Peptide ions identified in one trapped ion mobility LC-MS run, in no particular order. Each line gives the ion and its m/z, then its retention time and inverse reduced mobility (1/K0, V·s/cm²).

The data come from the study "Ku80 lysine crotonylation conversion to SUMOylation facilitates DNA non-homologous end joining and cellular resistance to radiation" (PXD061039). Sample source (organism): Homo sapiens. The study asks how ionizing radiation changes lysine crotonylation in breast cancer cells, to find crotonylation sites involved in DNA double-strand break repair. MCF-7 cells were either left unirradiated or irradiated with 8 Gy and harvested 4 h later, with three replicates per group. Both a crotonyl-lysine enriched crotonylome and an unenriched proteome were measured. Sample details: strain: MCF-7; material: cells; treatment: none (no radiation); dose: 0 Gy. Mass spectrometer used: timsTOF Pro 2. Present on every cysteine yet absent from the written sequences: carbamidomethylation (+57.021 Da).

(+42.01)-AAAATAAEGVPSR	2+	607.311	24.1	0.973
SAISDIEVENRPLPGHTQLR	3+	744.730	30.4	0.957
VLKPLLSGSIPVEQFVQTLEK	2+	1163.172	79.8	1.304
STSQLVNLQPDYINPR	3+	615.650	67.6	0.849
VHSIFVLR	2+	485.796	26.2	0.859
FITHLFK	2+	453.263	24.7	0.834
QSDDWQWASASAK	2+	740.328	27.2	1.008
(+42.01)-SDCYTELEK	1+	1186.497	25.7	1.250
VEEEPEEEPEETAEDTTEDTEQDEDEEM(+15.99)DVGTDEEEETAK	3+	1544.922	38.1	1.182
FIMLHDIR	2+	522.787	29.8	0.898
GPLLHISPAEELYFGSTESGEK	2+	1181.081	57.3	1.285
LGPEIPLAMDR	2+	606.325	50.0	0.917
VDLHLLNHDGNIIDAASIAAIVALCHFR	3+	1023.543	84.1	1.263
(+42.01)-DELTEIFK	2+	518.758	37.5	0.891
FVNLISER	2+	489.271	31.0	0.855
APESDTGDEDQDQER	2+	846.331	4.3	1.019
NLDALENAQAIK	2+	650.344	31.3	0.973